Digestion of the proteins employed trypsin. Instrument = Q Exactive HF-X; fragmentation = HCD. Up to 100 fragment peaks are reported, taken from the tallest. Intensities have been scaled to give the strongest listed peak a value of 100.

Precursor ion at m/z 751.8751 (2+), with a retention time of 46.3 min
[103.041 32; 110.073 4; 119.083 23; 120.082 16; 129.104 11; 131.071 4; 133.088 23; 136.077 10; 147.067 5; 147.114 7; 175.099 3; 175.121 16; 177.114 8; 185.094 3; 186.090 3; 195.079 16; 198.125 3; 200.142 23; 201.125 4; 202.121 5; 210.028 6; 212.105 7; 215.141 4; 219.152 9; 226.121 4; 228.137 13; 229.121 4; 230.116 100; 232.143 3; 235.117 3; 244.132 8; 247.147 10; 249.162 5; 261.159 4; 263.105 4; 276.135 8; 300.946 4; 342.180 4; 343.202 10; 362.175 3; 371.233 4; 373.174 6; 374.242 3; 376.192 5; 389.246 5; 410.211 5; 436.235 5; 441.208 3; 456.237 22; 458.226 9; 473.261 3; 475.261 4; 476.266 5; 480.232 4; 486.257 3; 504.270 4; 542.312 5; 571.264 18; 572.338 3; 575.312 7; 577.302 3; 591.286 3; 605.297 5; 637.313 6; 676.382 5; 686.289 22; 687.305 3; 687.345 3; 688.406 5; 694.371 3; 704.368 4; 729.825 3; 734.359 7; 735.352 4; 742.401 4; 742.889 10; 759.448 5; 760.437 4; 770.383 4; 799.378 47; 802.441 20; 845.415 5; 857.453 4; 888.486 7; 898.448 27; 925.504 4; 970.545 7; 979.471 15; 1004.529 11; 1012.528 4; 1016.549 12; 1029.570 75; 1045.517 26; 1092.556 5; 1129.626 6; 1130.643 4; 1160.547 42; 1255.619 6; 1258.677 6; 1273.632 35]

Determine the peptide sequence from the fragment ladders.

Neutral mass 1501.736 Da (precursor m/z 751.8751, 2+).

y series, read from the C-terminus, beginning at water plus a proton (19.018):
y1 175.121: +156.103 = R
y ion 456.237: +281.116 = residues not identified by this step
y ion 571.264: +115.027 = D
y ion 686.289: +115.025 = D
y ion 799.378: +113.089 = L/I
y ion 898.448: +99.070 = V
y ion 1045.517: +147.069 = F
y ion 1160.547: +115.030 = D
y ion 1273.632: +113.085 = L/I
Beyond the last y ion, up to the whole peptide (MH+): 229.11 = a gap consistent with Q + T

b ions: N-terminus first, starting mass one proton (1.007):
b2 230.116: +229.109 = a gap consistent with Q + T
b3 343.202: +113.086 = L/I
b4 458.226: +115.024 = D
b5 605.297: +147.071 = F
b6 704.368: +99.071 = V

Sequence with mass gaps: [229.109]LDFVLDD[281.116]R. Leu and Ile weigh the same, so both are written L.

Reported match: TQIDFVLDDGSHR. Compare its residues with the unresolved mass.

229.109 = TQ (calculated 229.106)
281.116 = GSH (calculated 281.112)
The peptide's calculated mass is 1501.716 Da.

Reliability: 99%
Annotation: 175.121 (y(1)); 456.237 (y(4)); 571.264 (y(5)); 686.289 (y(6)); 799.378 (y(7)); 898.448 (y(8)); 1045.517 (y(9)); 1160.547 (y(10)); 1273.632 (y(11)); 637.313 (y(11)++); 230.116 (b(2)); 343.202 (b(3)); 458.226 (b(4)); 605.297 (b(5)); 704.368 (b(6)); 1255.619 (y(11)-H2O); 212.105 (b(2)-H2O); 441.208 (b(4)-NH3); 687.345 (b(6)-NH3); 202.121 (a(2)); 577.302 (a(5)); 201.125 (int ID-CO); 219.152 (int FV-CO); 229.121 (int ID); 247.147 (int FV); 263.105 (int DF); 362.175 (int DFV); 376.192 (int IDF); 475.261 (int IDFV); 110.073 (imm. H); 120.082 (imm. F)